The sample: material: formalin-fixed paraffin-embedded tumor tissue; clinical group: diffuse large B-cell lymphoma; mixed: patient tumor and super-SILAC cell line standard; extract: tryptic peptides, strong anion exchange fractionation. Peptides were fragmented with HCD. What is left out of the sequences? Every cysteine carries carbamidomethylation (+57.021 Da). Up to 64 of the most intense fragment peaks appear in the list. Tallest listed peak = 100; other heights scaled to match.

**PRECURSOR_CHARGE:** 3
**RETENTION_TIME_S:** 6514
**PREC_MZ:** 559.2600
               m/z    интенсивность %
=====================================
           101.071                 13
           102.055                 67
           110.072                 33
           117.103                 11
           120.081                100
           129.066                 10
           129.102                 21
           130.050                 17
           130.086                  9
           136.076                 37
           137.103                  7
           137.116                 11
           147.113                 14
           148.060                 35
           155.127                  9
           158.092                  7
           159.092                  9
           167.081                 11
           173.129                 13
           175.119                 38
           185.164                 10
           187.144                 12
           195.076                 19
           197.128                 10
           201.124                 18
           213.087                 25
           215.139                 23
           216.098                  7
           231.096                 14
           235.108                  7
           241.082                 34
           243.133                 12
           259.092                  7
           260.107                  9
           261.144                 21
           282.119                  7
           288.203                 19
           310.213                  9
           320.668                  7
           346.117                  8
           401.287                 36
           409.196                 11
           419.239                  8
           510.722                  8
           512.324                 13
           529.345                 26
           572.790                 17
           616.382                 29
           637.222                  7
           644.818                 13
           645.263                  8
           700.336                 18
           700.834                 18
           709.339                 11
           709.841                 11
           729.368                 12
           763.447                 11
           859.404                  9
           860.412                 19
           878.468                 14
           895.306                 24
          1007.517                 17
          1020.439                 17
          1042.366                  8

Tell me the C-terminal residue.
It is arginine (R).

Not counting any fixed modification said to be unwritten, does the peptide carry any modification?
No reportable modification.

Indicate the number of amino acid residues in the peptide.
Residues: 14.

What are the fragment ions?
immonium Q at 101.071, a1 at 102.055, immonium H at 110.072, immonium F at 120.081, y1-NH3 at 158.092, y1 at 175.119, SQ internal at 216.098, a2 at 231.096, FS internal at 235.108, b2-H2O at 241.082, b2 at 259.092, GSH internal at 282.119, y2 at 288.203, y3 at 401.287, y4-NH3 at 512.324, y4 at 529.345, y9++ at 572.790, y5 at 616.382, y11++ at 644.818, y12-H2O++ at 700.336, y12-H2O++ M+1 at 700.834, y12++ at 709.339, y12++ M+1 at 709.841, y6 at 763.447, y7 at 878.468, b8-H2O at 895.306, y8 at 1007.517, b9-H2O at 1042.366

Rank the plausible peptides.
EEEGSHEDFSQLLR
Chance of being right: 0.99
Close rivals: none

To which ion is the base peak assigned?
The peak at m/z 120.081 is assigned to immonium F, which represents the immonium ion of phenylalanine.

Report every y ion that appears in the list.
y1, y2, y3, y4, y5, y6, y7, y8, y9, y11 and y12.